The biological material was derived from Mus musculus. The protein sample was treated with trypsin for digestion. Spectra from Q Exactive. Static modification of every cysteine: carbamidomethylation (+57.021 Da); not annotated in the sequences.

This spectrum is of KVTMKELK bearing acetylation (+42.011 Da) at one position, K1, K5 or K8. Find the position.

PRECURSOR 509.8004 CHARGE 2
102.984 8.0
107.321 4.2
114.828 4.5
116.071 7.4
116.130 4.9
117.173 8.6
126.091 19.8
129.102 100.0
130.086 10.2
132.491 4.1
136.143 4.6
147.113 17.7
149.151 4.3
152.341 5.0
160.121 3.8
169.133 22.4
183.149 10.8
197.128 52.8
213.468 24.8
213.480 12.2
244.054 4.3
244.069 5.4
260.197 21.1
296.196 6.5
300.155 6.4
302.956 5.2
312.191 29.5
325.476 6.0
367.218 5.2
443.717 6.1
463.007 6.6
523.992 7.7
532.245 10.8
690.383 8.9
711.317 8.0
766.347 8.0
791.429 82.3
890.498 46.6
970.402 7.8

Modified at K5: KVTMK(ac)ELK. It is K5, and not K8, that fits y1 at 147.113 and y2 at 260.197. The ion evidence from y5 at 690.383, y6 at 791.429 and y7 at 890.498 matches a modified K5 and not a modification on K1.

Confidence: 99%
Fragment matches: 126.091 Imm-K(ac)-NH3 | 129.102 y1-H2O | 130.086 y1-NH3 | 147.113 y1 | 260.197 y2 | 312.191 b3-NH3 | 532.245 TMK(ac)E internal | 690.383 y5 | 791.429 y6 | 890.498 y7